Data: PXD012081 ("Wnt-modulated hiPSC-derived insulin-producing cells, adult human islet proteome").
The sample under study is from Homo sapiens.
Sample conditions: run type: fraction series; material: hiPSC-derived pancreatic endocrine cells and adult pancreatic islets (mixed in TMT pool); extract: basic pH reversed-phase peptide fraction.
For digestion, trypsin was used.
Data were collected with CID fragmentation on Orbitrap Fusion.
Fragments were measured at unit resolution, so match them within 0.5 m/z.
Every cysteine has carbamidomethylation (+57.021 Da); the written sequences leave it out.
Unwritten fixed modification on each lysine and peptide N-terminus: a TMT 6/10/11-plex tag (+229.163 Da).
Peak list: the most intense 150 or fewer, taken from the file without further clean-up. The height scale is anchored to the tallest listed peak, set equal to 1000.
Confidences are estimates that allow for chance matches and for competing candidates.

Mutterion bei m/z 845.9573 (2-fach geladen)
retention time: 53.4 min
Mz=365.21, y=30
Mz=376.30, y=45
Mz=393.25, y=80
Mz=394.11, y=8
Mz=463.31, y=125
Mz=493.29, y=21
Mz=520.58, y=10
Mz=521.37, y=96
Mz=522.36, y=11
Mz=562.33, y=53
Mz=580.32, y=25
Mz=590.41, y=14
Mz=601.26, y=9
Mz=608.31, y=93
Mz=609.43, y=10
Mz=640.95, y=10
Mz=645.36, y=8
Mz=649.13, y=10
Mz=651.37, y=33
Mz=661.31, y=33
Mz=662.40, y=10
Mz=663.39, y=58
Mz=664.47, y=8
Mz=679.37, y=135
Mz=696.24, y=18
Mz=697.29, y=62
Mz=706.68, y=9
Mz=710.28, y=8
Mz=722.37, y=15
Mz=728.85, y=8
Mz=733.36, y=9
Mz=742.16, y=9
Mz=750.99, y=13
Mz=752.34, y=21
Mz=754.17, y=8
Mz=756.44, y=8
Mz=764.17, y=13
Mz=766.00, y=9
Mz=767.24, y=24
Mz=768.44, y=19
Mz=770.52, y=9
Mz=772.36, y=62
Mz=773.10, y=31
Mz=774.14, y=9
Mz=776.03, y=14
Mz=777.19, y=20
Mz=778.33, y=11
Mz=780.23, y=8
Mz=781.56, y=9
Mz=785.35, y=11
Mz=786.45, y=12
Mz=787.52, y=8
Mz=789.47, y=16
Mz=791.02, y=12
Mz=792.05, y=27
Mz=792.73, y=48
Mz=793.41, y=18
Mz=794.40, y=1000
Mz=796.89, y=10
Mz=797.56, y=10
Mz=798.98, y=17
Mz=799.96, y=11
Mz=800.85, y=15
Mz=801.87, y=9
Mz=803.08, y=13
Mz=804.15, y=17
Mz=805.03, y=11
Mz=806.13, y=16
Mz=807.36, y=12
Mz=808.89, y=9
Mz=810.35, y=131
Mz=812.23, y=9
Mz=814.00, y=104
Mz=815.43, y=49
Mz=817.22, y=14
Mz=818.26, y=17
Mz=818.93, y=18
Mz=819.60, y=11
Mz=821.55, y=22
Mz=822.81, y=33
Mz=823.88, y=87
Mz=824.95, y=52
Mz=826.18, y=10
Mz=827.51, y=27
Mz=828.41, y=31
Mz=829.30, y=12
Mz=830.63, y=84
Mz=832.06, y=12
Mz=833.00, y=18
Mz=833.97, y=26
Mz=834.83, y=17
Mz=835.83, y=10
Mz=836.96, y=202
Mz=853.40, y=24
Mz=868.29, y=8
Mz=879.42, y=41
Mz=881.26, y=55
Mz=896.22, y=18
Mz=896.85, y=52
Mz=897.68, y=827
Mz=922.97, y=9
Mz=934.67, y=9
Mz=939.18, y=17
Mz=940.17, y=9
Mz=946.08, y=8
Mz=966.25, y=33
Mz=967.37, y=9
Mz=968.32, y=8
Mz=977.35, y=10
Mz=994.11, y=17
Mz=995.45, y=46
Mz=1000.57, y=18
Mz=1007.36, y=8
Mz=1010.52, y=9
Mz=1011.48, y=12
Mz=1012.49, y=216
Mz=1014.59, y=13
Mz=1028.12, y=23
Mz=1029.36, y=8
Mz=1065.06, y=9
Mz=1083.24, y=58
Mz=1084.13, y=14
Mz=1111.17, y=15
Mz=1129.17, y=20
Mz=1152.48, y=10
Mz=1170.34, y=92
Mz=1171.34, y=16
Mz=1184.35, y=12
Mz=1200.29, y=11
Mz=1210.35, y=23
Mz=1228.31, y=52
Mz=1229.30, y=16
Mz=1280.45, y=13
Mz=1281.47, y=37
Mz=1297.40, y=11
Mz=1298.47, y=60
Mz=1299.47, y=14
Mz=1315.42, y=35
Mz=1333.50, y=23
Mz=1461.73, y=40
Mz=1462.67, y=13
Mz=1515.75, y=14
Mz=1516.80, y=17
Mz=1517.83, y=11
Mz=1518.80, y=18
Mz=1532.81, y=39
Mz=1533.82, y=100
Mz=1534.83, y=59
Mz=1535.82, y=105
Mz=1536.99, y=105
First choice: YQSAN(deam)SFTVSK (99%)
Calculated monoisotopic mass: 1689.8979 Da | Share of listed intensity explained: 57% | Backbone bonds with an ion: 10 of 10 | Protein match: Cysteine-rich secretory protein LCCL domain-containing 1 (CRISPLD1, Q9H336) | Location: 378-388 | Taxon: Homo sapiens | Measured neutral mass: 1689.900 Da | Order not fixed by the main ion series: none
Fragment ions: a1 at 365.21 | y1 at 376.30 | b1 at 393.25 | b1 M+1 at 394.11 | y2 at 463.31 | a2 at 493.29 | b2 at 521.37 | b2 M+1 at 522.36 | y3 at 562.33 | a3 at 580.32 | b3 at 608.31 | b3 M+1 at 609.43 | a4 at 651.37 | b4-H2O at 661.31 | y4 at 663.39 | y4 M+1 at 664.47 | b4 at 679.37 | b5 at 794.40 | y5 at 810.35 | prec-H2O++ at 836.96 | a6 at 853.40 | y6-H2O at 879.42 | b6 at 881.26 | y6 at 897.68 | y7-NH3 at 995.45 | y7 at 1012.49 | y9 at 1170.34 | y9 M+1 at 1171.34 | b10 at 1315.42